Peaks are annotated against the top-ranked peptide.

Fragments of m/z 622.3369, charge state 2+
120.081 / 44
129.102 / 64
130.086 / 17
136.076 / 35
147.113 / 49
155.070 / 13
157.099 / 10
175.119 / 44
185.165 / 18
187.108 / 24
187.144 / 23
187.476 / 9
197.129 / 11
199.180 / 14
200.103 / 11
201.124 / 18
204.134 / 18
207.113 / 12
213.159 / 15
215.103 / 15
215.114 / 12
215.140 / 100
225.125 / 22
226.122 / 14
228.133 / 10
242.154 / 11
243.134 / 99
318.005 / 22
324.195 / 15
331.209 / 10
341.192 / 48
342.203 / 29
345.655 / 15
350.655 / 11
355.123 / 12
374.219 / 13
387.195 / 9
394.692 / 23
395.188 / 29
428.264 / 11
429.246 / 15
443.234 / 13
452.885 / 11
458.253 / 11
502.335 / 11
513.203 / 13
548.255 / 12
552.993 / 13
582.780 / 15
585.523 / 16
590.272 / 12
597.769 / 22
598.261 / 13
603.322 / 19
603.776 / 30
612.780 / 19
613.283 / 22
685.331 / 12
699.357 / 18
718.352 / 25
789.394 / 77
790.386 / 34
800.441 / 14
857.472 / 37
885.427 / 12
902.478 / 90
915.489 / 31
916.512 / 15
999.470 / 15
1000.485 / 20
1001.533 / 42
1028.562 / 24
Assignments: 147.113 -> y1 +K | 204.134 -> y2 +G | 341.192 -> y3 +H | 603.322 -> y5 +YV | 718.352 -> y6 +D | 789.394 -> y7 +A | 902.478 -> y8 +I | 1001.533 -> y9 +V | 243.134 -> b2 +EL | 342.203 -> b3 +V | 129.102 -> y1-H2O | 130.086 -> y1-NH3 | 187.108 -> y2-NH3 | 443.234 -> y8-NH3^2 | 225.125 -> b2-H2O | 324.195 -> b3-H2O | 215.140 -> a2 | 185.165 -> internal LV-CO | 213.159 -> internal LV | 136.076 -> Y immonium
Sequence: ELVIADYVHGK [99%]
PTMs: none | Calculated monoisotopic mass: 1242.6608 Da

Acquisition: The protease used was trypsin. Data were collected with HCD fragmentation on LTQ Orbitrap Elite.